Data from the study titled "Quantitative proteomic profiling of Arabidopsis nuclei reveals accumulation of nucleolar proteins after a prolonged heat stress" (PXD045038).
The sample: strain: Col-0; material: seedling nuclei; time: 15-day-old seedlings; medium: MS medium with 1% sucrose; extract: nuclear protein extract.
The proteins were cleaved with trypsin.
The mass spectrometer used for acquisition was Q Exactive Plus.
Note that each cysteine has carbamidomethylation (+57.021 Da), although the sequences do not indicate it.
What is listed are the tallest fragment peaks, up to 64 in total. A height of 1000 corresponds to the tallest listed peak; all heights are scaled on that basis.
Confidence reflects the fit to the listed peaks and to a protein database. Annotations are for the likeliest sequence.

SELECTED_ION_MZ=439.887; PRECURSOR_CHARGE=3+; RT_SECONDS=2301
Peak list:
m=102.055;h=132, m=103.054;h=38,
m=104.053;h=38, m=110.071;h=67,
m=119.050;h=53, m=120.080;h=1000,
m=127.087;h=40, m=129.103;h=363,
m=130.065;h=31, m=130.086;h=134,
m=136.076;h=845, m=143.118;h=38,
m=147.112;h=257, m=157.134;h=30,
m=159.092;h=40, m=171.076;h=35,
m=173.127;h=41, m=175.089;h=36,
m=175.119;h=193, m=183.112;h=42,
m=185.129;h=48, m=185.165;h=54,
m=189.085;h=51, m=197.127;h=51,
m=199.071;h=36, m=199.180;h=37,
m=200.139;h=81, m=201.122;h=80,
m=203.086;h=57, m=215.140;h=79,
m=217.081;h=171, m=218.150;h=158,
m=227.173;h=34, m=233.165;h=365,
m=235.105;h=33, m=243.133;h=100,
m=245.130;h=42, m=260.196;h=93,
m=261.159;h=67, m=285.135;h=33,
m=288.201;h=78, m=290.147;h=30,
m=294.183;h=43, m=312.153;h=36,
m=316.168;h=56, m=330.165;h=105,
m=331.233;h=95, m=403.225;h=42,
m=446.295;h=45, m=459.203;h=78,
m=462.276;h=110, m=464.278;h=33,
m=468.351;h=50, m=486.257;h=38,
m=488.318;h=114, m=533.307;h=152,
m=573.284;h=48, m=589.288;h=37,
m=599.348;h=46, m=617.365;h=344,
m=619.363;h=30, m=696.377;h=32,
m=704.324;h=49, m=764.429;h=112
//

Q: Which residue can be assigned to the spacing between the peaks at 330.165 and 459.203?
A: The match is glutamate (E): gap 129.038, residue mass 129.043.

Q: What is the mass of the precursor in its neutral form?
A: Result 1316.639 Da; calc: (m/z − 1.00728) × 3.

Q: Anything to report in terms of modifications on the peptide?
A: Nope.

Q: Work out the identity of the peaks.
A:
147.11  y1
218.15  y2
331.23  y3
462.28  y4
533.31  y5
696.38  y6
217.08  b2
330.17  b3
459.20  b4
129.10  y1-H2O
130.09  y1-NH3
200.14  y2-H2O
201.12  y2-NH3
199.07  b2-H2O
312.15  b3-H2O
189.09  a2
316.17  internal-AML
102.06  Imm-E
104.05  Imm-M
136.08  Imm-Y

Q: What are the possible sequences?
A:
#1 SEIEYYAMLAK 99%

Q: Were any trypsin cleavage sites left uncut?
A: The peptide contains none.

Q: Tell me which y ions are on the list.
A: y1, y2, y3, y4, y5 and y6.